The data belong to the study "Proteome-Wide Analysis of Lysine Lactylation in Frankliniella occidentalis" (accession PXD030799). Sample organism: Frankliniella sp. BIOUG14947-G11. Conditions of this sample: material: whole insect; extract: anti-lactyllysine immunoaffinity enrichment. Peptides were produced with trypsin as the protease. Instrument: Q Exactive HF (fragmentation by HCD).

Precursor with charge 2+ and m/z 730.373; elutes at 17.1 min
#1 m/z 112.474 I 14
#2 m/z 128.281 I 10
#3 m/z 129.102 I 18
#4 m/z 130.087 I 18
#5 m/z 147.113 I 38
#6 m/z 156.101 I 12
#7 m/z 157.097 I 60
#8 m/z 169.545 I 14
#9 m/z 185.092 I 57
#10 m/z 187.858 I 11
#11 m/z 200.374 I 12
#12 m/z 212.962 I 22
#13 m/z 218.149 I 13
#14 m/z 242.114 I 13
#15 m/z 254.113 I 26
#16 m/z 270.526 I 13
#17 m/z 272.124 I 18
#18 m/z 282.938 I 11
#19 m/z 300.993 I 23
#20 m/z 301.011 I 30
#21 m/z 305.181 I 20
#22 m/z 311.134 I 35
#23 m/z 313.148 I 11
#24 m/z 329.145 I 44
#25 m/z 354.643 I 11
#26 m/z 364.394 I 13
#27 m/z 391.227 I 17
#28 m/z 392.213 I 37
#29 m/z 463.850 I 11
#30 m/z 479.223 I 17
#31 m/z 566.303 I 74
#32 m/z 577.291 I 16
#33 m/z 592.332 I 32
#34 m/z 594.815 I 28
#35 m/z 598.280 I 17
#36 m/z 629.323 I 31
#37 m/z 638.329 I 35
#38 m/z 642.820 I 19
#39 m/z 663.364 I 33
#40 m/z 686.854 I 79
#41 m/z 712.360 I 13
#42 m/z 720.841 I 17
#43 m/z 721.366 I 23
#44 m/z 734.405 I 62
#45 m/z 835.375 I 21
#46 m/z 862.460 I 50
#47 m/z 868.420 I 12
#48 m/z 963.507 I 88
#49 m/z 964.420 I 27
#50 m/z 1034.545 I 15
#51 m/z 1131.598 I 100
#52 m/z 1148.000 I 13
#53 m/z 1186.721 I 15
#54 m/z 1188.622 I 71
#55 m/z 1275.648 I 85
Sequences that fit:
  SPSGPATQAAK(lac)SSAK [0.90]
PTMs: lactylation on K11; Calculated mass: 1458.7314 Da; Matched intensity: 78%; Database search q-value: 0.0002; Protein match: Dihydrolipoamide acetyltransferase component of pyruvate dehydrogenase complex (LOC113217257, A0A6J1TMK1); Protein positions: 343-357; Precursor neutral mass: 1458.731 Da; Order not shown by the fragments: none
Assigned peaks: y11 (1131.598), y9 (963.507), y13 (1275.648), y14++ (686.854), y11++ (566.303), y12 (1188.622), y7 (734.405), a2 (157.097), b2 (185.092), y8 (862.460), b4 (329.145), y1 (147.113), y4 (392.213), y13++ (638.329), b4-H2O (311.134), y6 (663.364), y5 (592.332), y13-H2O++ (629.323), y12++ (594.815), b3-H2O (254.113), precursor-H2O++ (721.366), y3 (305.181), b3 (272.124), y1-H2O (129.102), y1-NH3 (130.087), b7 (598.280), b6-H2O (479.223), y10 (1034.545), int(PSG) (242.114), y2 (218.149), b10 (868.420), int(SGPA) (313.148)